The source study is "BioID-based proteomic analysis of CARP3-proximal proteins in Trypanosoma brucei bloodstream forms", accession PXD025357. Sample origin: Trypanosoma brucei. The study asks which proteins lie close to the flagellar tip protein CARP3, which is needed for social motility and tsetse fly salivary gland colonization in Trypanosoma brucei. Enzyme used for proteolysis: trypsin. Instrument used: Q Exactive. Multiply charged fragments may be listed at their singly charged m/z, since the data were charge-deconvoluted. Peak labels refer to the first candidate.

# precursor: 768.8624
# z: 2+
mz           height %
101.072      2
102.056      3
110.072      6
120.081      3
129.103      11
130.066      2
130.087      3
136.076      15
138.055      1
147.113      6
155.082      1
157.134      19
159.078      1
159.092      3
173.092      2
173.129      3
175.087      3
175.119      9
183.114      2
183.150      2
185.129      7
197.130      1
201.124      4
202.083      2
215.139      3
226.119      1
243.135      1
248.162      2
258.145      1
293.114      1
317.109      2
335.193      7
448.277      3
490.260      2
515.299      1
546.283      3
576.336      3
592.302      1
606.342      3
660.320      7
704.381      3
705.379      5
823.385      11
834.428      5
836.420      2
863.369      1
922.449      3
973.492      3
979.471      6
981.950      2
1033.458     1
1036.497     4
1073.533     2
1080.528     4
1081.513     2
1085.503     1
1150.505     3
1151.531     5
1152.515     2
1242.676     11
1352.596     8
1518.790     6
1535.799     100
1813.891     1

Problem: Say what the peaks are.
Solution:
a2: 157.134
y1-18: 129.103
y11: 1352.596
b2: 185.129
y3: 335.193
y1: 147.113
y7: 834.428
y9: 1151.531
y6: 705.379
y8: 1036.497
immonium W: 159.092
y4: 448.277
immonium E: 102.056
y5: 576.336
y1-17: 130.087
immonium Q: 101.072
int SND: 317.109
y2: 248.162

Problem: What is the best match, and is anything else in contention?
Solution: AISNDW(+15.99)EEQLSTK
Probability: 90%

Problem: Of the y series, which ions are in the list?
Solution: y1, y2, y3, y4, y5, y6, y7, y8, y9 and y11.

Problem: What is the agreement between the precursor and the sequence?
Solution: Calculated m/z 768.8625 implies an error of -0.1 ppm.

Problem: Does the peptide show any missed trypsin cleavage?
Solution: Zero.